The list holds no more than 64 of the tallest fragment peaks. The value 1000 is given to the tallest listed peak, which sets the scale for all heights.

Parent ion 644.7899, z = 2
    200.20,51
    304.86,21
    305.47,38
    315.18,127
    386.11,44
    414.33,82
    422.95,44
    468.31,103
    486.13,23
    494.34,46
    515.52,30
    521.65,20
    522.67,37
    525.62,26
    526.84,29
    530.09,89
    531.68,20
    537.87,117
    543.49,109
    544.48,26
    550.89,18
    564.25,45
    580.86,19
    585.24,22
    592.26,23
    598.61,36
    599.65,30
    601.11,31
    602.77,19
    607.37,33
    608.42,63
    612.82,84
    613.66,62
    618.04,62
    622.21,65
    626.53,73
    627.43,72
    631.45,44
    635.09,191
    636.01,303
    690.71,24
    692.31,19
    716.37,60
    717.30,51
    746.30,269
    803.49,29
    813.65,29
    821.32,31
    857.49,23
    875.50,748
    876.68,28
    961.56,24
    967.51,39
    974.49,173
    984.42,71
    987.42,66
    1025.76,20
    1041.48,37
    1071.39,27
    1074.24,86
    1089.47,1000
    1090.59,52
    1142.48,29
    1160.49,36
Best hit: (+57.02)-AADVEDYYGTK
Estimated confidence: medium
Competing matches: -
Observed mass: 1287.565 Da
Interpreted peaks: y4+ (468.31) | y5+ (631.45) | y6+ (746.30) | y7+ (875.50) | y8+ (974.49) | y9+ (1089.47) | y10+ (1160.49) | b2+ (200.20) | b3+ (315.18) | b4+ (414.33) | b5+ (543.49) | b7+ (821.32) | b8+ (984.42) | b9+ (1041.48) | y7-H2O+ (857.49) | b7-H2O+ (803.49) | a4+ (386.11) | precursor-H2O++ (636.01) | b5+ iso1 (544.48) | y7+ iso1 (876.68) | y9+ iso1 (1090.59)

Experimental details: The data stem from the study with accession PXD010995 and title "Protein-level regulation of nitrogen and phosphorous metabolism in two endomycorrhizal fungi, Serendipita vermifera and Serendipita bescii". Sample from Serendipita vermifera MAFF 305830. Conditions of this sample: method: 2D LC-MS/MS, LTQ Orbitrap. The proteins were cleaved with trypsin. Fragments were measured at unit resolution, so match them within 0.5 m/z.